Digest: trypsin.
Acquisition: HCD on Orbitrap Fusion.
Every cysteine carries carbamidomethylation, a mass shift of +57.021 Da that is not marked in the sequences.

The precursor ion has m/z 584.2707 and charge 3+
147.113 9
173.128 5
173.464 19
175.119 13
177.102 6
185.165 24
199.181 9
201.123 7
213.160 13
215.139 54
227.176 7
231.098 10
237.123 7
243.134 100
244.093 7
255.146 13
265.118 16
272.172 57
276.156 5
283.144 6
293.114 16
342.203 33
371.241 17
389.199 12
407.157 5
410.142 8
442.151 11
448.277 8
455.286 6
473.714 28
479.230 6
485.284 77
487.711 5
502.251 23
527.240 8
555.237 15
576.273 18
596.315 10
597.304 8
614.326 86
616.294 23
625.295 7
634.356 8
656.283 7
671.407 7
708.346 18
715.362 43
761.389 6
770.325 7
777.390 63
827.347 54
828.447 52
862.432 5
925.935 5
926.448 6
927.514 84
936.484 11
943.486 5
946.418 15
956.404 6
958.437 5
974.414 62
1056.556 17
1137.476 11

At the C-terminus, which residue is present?
Arginine, R.

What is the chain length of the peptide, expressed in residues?
Its length is 16 residues.

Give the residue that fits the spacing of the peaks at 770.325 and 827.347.
The gap amounts to 57.022; the matching residue is glycine (G) at residue mass 57.021.

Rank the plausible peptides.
{"GCSHITGGGFYENVPR": "near certain"}

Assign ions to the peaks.
- 175.12: y1
- 215.14: IT internal
- 244.09: EN internal
- 255.15: y2-NH3
- 265.12: YE-CO internal
- 272.17: y2
- 293.11: YE internal
- 371.24: y3
- 389.20: y6++
- 407.16: YEN internal
- 442.15: b4
- 485.28: y4
- 487.71: b10++
- 527.24: a5
- 555.24: b5
- 596.32: y5-H2O
- 597.30: y5-NH3
- 614.33: y5
- 656.28: b6
- 770.33: b8
- 777.39: y6
- 827.35: b9
- 946.42: a10
- 956.40: b10-H2O
- 974.41: b10
- 1137.48: b11

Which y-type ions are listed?
y1, y2, y3, y4, y5 and y6.

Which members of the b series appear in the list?
b4, b5, b6, b8, b9, b10 and b11.